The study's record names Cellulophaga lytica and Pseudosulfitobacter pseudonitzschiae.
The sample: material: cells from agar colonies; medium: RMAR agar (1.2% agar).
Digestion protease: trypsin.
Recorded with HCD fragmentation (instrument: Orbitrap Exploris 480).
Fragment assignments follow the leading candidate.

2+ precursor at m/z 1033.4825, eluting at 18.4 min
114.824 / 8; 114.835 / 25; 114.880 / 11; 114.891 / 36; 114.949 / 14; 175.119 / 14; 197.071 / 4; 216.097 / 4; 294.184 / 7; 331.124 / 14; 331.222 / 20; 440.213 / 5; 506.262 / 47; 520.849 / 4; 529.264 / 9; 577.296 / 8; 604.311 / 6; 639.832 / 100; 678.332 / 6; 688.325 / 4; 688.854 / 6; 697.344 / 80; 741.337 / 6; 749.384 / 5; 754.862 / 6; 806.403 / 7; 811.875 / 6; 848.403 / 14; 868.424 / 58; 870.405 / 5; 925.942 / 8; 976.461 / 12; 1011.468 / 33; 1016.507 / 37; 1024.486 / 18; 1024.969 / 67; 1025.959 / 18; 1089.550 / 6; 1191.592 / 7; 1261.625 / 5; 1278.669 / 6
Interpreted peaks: 639.832 [y10^2+], 697.344 [y11^2+], 1024.969 [precursor-NH3^2+], 868.424 [y14^2+], 506.262 [int TLQY], 331.222 [y2], 1024.486 [precursor-H2O^2+], 331.124 [b3], 175.119 [y1], 848.403 [y6-NH3], 976.461 [y7-NH3], 925.942 [y15^2+], 1089.550 [y8-NH3], 754.862 [y12^2+], 1278.669 [y10], 604.311 [y9^2+], 811.875 [y13^2+], 1261.625 [y10-NH3], 216.097 [b2]
Proposed sequence: TNDLNDDATLQYQNERR - 0.99
Elemental formula: C83H132N28O34; Theoretical neutral mass: 2064.9461 Da; Mass error: +2.1 ppm; Share of listed intensity explained: 65%; Source protein: Lipoprotein (Celly_1111, F0RFJ2); Residues: 50-66; Measured neutral mass: 2064.950 Da